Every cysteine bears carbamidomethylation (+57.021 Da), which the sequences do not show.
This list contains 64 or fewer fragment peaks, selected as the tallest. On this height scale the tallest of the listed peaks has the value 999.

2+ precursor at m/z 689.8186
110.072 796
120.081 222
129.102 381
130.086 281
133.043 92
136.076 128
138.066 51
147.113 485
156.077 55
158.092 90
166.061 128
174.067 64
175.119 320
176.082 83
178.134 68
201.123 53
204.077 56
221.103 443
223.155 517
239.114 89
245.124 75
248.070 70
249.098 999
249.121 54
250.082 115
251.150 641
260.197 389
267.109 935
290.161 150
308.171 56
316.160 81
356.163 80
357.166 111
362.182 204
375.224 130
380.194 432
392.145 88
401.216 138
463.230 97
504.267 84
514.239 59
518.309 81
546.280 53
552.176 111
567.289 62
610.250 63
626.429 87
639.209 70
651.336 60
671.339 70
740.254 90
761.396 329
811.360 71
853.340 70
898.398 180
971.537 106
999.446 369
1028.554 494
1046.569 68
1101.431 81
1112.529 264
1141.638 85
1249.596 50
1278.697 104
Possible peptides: {"EHLTSCFEDIK": "secure, 99%"}
PTMs: only the fixed ones; Chemical formula: C59H91N15O21S; Calculated mass: 1377.6235 Da; Error: -0.6 ppm; Matched intensity: 65%; Measured neutral mass: 1377.623 Da
Peaks accounted for:
mz,ion
147.113,y1
260.197,y2
375.224,y3
504.267,y4
651.336,y5
811.360,y6
898.398,y7
999.446,y8
1112.529,y9
1249.596,y10
267.109,b2
380.194,b3
129.102,y1-H2O
130.086,y1-NH3
249.098,b2-H2O
362.182,b3-H2O
463.230,b4-H2O
1101.431,b9-H2O
239.114,a2
223.155,internal HL-CO
248.070,internal SC
251.150,internal HL
392.145,internal FED
552.176,internal CFED
110.072,imm. H
120.081,imm. F
133.043,imm. C(cam)

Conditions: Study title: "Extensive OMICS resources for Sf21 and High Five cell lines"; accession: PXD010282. Species in the dataset: Spodoptera frugiperda and Trichoplusia ni. Conditions of this sample: strain: Sf21; material: cells; extract: tryptic peptides, high pH reversed-phase prefractionated; method: MaxQuant Andromeda peak list, HCD FTMS. Enzyme used for proteolysis: trypsin. Processing: isotope clusters collapsed and converted to charge 1; other peaks left as measured.